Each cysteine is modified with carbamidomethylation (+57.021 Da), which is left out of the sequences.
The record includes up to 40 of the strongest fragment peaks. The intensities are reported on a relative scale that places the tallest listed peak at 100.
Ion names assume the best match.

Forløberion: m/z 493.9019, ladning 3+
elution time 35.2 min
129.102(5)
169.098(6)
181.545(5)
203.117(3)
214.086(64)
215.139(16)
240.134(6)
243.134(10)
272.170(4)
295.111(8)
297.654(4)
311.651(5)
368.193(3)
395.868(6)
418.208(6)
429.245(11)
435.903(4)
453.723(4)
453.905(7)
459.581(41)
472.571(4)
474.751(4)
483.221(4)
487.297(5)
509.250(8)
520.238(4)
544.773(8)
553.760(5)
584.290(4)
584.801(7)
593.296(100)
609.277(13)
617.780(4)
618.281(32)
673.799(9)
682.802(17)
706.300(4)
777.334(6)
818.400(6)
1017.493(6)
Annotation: {"y2 +PR": 272.170, "y4 +SK": 487.297, "y7 +DTD": 818.400, "y9 +AQ": 1017.493, "y9++": 509.250, "y10++ +A": 544.773, "y11++ +P": 593.296, "y11+++": 395.868, "b2 +FM(ox)": 295.111, "b7": 777.334, "y11-H2O++": 584.290, "prec-CH4SO+++": 472.571, "int. PAA": 240.134, "int. PAAQ": 368.193, "int. PAAQD": 483.221}
Ranking: {"FM(ox)PAAQDTDSKPR": "99%"}
Mods: oxidation on M2 | Formula: C62H98N18O22S | Precursor error: +1.0 ppm | Share of listed intensity explained: 38% | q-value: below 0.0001 | From protein: FYN-binding protein 1 (Fyb1, O35601) | Precursor neutral mass: 1478.684 Da | Order not shown by the fragments: F1-M2, A5-Q6, T8-D9, S10-K11, P12-R13

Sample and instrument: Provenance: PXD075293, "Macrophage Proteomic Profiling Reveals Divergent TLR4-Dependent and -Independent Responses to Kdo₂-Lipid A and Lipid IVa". The sample material stems from Mus musculus. Sample conditions: strain: immortalized bone-marrow-derived macrophages (iBMDM); material: cells; genotype: wild type; treatment: Pam3CSK4 priming then transfected Kdo2-lipid A (double stimulation); time: 6 h priming then 24 h transfection. enzyme=trypsin. The peptide ions were fragmented by HCD; the mass spectrometer was LTQ Orbitrap Elite.